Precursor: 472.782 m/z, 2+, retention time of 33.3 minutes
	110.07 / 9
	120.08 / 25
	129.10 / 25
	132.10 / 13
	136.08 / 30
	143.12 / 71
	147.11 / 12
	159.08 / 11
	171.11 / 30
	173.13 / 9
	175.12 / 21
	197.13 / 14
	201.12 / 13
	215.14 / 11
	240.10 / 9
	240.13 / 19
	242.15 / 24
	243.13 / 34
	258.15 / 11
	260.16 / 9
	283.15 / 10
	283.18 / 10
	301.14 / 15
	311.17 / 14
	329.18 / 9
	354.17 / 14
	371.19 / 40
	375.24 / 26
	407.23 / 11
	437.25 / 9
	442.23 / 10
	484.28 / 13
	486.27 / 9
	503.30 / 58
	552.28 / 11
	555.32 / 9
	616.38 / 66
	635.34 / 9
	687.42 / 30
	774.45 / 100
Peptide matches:
#1 GLSALQSLR, high
PTMs: none | Theoretical neutral mass: 943.5451 Da | Backbone bonds with an ion: 6 of 8 | Precursor neutral mass: 943.549 Da | Stretches of unproven order: G1-L2, S7-L8
Peak identities:
	110.07 / 9 (n/a)
	120.08 / 25 (n/a)
	129.10 / 25 (n/a)
	132.10 / 13 (n/a)
	136.08 / 30 (n/a)
	143.12 / 71 (a2)
	147.11 / 12 (n/a)
	159.08 / 11 (SA internal)
	171.11 / 30 (b2)
	173.13 / 9 (LS-CO internal)
	175.12 / 21 (y1)
	197.13 / 14 (n/a)
	201.12 / 13 (LS internal)
	215.14 / 11 (n/a)
	240.10 / 9 (n/a)
	240.13 / 19 (b3-H2O)
	242.15 / 24 (LQ internal)
	243.13 / 34 (n/a)
	258.15 / 11 (b3)
	260.16 / 9 (n/a)
	283.15 / 10 (n/a)
	283.18 / 10 (n/a)
	301.14 / 15 (n/a)
	311.17 / 14 (b4-H2O)
	329.18 / 9 (b4)
	354.17 / 14 (n/a)
	371.19 / 40 (n/a)
	375.24 / 26 (y3)
	407.23 / 11 (n/a)
	437.25 / 9 (n/a)
	442.23 / 10 (n/a)
	484.28 / 13 (n/a)
	486.27 / 9 (y4-NH3)
	503.30 / 58 (y4)
	552.28 / 11 (n/a)
	555.32 / 9 (n/a)
	616.38 / 66 (y5)
	635.34 / 9 (n/a)
	687.42 / 30 (y6)
	774.45 / 100 (y7)

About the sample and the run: The sample derives from Homo sapiens. Protease: trypsin. Peptide fragmentation: HCD.